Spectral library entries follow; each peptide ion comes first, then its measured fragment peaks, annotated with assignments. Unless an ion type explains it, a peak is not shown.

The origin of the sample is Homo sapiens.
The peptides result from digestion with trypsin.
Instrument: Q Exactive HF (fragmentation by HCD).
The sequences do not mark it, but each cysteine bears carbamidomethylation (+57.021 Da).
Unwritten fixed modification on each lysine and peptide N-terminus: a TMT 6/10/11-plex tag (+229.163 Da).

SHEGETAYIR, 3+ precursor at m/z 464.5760
110.072/0.72 [imm H]
112.087/0.07 [imm R-NH3]
136.076/0.69 [imm Y]
145.097/0.11 [int. TA-CO]
158.092/0.18 [y_1-NH3]
169.061/0.12 [int. EG-H2O]
173.092/0.08 [int. TA]
175.119/0.82 [y_1]
187.071/0.19 [int. EG]
207.113/0.10 [int. AY-CO]
227.634/0.40 [b_2++]
230.170/0.56 [cleaved tag]
235.108/0.13 [int. AY]
270.108/0.10 [int. GET-H2O]
271.176/0.23 [y_2-NH3]
288.119/0.07 [int. GET]
288.203/0.17 [y_2]
289.207/0.22 [a_1]
292.155/0.27 [b_3++]
317.202/0.69 [b_1]
320.666/0.41 [b_4++]
336.155/0.12 [int. TAY]
385.188/0.12 [b_5++]
426.266/0.49 [a_2]
426.706/0.18 [b_6-H2O++]
434.239/0.13 [y_3-NH3]
436.250/0.18 [b_2-H2O]
451.266/0.37 [y_3]
454.261/1.00 [b_2]
522.303/0.40 [y_4]
583.303/0.12 [b_3]
623.351/0.41 [y_5]
640.325/0.08 [b_4]
752.394/0.09 [y_6]
791.404/0.07 [y_7-H2O]
809.414/0.31 [y_7]
Confidence in the match: almost certain, 99%

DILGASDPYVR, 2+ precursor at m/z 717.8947
112.087/0.02 [imm R-NH3]
136.076/0.03 [imm Y]
158.092/0.05 [y_1-NH3]
175.119/0.29 [y_1]
230.170/0.14 [cleaved tag]
233.128/0.13 [int. PY-CO]
235.144/0.03 [int. YV-CO]
257.161/0.07 [y_2-NH3]
261.123/0.17 [int. PY]
263.139/0.02 [int. YV]
274.187/0.03 [y_2]
345.197/0.45 [b_1]
360.192/0.05 [int. PYV]
420.224/0.04 [y_3-NH3]
430.286/0.14 [a_2]
437.251/0.01 [y_3]
458.281/0.22 [b_2]
516.293/0.03 [y_4-H2O]
517.277/0.12 [y_4-NH3]
534.303/1.00 [y_4]
543.370/0.03 [a_3]
571.365/0.13 [b_3]
628.386/0.14 [b_4]
671.428/0.03 [a_5]
699.424/0.08 [b_5]
758.461/0.01 [a_6]
768.446/0.01 [b_6-H2O]
786.455/0.04 [b_6]
864.420/0.03 [y_8]
883.472/0.03 [b_7-H2O]
901.482/0.27 [b_7]
977.504/0.02 [y_9]
1090.589/0.03 [y_10]
Confidence in the match: almost certain, 99%

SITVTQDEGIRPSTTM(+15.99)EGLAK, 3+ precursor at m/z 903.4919
230.170/1.00 [cleaved tag]
289.207/0.14 [a_1]
317.202/0.46 [b_1]
376.276/0.40 [y_1]
402.292/0.15 [a_2]
430.287/0.29 [b_2]
447.313/0.25 [y_2]
503.340/0.05 [a_3]
513.322/0.07 [b_3-H2O]
531.335/0.37 [b_3]
560.397/0.05 [y_3]
612.392/0.06 [b_4-H2O]
617.419/0.25 [y_4]
630.405/0.27 [b_4]
715.395/0.07 [b_11++]
715.898/0.07 [b_11++ iso1]
728.450/0.06 [y_5-H2O]
731.450/0.14 [b_5]
746.462/0.10 [y_5]
829.498/0.10 [y_6-CH4SO]
882.158/0.49 [parent-CH4SO+++]
930.547/0.06 [y_7-CH4SO]
974.536/0.36 [b_7]
1103.577/0.09 [b_8]
1160.600/0.10 [b_9]
1215.681/0.23 [y_10-CH4SO]
Confidence in the match: almost certain, 99%

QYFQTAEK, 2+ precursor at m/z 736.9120
120.081/0.06 [imm F]
136.076/0.04 [imm Y]
230.170/1.00 [cleaved tag]
276.134/0.03 [int. FQ]
283.145/0.04 [int. YF-CO]
311.139/0.02 [int. YF]
330.234/0.30 [a_1]
358.229/0.62 [b_1]
376.276/0.29 [y_1]
439.198/0.02 [int. YFQ]
487.307/0.03 [y_2-H2O]
493.297/0.16 [a_2]
505.318/0.15 [y_2]
521.292/0.29 [b_2]
576.356/0.16 [y_3]
640.366/0.11 [a_3]
668.361/0.20 [b_3]
677.403/0.21 [y_4]
728.397/0.04 [parent-NH3++]
768.424/0.07 [a_4]
787.452/0.03 [y_5-H2O]
788.435/0.05 [y_5-NH3]
796.419/0.23 [b_4]
805.462/0.09 [y_5]
869.473/0.04 [a_5]
879.455/0.04 [b_5-H2O]
897.467/0.10 [b_5]
940.507/0.02 [a_6]
950.493/0.02 [b_6-H2O]
952.531/0.12 [y_6]
968.504/0.07 [b_6]
1069.550/0.01 [a_7]
1097.542/0.05 [b_7]
1115.597/0.11 [y_7]
Confidence in the match: almost certain, 99%

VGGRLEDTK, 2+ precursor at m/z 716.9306
230.170/1.00 [cleaved tag]
301.244/0.15 [a_1]
329.238/0.17 [b_1]
376.276/0.17 [y_1]
386.260/0.07 [b_2]
443.281/0.07 [b_3]
477.323/0.71 [y_2]
478.772/0.13 [b_7++]
582.356/0.09 [b_4-NH3]
592.351/0.10 [y_3]
599.383/0.12 [b_4]
695.440/0.05 [b_5-NH3]
707.924/0.08 [parent-H2O++]
708.416/0.50 [parent-NH3++]
721.391/0.05 [y_4]
813.513/0.07 [a_6]
824.483/0.06 [b_6-NH3]
834.476/0.07 [y_5]
841.509/0.13 [b_6]
939.509/0.29 [b_7-NH3]
956.536/0.83 [b_7]
1087.592/0.05 [y_8-NH3]
1104.620/0.06 [y_8]
Confidence in the match: almost certain, 99%